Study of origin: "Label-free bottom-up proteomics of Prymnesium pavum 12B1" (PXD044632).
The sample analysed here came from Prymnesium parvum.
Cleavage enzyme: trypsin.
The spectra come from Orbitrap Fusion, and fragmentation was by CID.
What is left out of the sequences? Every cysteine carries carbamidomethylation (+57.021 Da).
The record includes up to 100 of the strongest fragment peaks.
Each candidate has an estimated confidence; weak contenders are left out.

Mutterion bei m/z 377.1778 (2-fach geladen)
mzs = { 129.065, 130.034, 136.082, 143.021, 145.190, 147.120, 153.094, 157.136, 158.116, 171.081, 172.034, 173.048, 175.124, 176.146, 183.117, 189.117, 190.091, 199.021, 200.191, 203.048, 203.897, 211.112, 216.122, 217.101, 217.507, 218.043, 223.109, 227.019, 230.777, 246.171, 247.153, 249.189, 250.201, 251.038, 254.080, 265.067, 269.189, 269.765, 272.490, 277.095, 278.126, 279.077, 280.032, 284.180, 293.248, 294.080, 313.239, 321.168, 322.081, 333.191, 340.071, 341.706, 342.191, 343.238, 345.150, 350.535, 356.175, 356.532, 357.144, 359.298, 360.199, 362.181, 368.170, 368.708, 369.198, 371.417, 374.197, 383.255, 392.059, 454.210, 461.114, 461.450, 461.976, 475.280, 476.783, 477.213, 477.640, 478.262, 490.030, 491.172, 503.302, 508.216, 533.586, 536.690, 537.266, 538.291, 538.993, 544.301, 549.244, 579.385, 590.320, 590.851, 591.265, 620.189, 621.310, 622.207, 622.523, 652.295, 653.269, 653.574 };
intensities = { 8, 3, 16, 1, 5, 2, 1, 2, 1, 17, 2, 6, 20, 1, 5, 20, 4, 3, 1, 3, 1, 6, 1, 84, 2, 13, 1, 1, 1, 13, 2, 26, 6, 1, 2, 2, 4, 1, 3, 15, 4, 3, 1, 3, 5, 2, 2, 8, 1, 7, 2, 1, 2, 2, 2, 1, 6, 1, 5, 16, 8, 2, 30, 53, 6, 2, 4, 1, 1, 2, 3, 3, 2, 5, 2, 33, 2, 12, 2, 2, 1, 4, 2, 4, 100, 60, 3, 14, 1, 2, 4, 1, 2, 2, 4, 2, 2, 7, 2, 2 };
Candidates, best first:
1. TFGDSAR 65%
Precursor neutral mass: 752.341 Da
Fragment ions: 175.124 -> y1; 333.191 -> y3; 368.170 -> precursor-H2O++; 508.216 -> b5; 652.295 -> y6